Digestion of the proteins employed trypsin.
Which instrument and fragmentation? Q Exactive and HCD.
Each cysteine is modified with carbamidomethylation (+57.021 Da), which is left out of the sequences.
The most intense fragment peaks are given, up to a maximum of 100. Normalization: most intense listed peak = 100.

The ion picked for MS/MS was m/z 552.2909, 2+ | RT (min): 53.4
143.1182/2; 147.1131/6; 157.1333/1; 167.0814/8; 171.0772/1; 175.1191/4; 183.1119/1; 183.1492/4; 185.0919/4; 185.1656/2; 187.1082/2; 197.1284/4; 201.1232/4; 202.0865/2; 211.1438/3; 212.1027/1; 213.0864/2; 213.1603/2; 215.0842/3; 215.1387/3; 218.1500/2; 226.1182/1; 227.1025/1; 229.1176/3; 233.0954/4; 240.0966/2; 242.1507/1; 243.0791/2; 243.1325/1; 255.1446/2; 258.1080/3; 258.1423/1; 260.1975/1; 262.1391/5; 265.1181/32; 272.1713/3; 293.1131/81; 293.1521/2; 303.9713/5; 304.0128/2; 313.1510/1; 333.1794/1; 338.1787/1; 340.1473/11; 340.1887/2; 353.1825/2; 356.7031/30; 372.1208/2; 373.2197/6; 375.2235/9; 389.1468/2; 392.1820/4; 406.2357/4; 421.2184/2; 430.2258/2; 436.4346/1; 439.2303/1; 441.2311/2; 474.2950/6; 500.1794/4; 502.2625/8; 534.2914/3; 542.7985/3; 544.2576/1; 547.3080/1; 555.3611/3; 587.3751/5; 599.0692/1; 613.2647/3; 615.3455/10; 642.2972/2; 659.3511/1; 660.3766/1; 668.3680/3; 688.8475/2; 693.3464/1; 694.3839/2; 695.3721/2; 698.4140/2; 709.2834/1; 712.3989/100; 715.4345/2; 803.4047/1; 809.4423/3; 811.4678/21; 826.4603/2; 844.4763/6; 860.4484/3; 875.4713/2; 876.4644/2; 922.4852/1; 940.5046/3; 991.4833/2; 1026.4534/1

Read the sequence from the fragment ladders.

The precursor ion at m/z 552.2909 carries charge 2+, so its neutral mass is 1102.567 Da.

y ions in order from the C-terminus, measured from water plus a proton (19.018):
y1 175.1191: +156.1013 = R
y2 272.1713: +97.0522 = P
y3 373.2197: +101.0484 = T
y4 502.2625: +129.0428 = E
y5 615.3455: +113.0830 = L/I
y6 712.3989: +97.0534 = P
y7 811.4678: +99.0689 = V
y8 940.5046: +129.0368 = E
The whole peptide (MH+) lies 163.07 above the last y ion, matching Y

With a proton (1.007) as the starting point, the b ladder from the N-terminus reads:
b2 293.1131: +292.1058 = maybe E + Y; order not shown
b3 392.1820: +99.0689 = V

The matched peptide is YEVPLETPR, calculated mass 1102.566 Da. Caveat: nothing in these steps tells L from I.

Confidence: 99%
What each peak is: 175.12 (y1) | 183.15 (int PL-CO) | 197.13 (int VP) | 201.12 (int EV-CO) | 211.14 (int PL) | 215.14 (int LE-CO) | 229.12 (int EV) | 243.13 (int LE) | 255.14 (y2-NH3) | 265.12 (a2) | 272.17 (y2) | 293.11 (b2) | 340.19 (int PLE) | 356.70 (y6++) | 373.22 (y3) | 392.18 (b3) | 406.24 (y7++) | 441.23 (int PLET) | 502.26 (y4) | 615.35 (y5) | 694.38 (y6-H2O) | 695.37 (y6-NH3) | 712.40 (y6) | 811.47 (y7) | 940.50 (y8)
Likely interfering peptide: EMEQLVLDK (2+, m/z 552.79): 147.11 (y1) | 262.14 (y2) | 375.22 (y3) | 474.30 (y4) | 587.38 (y5) | 715.43 (y6) | 844.48 (y7)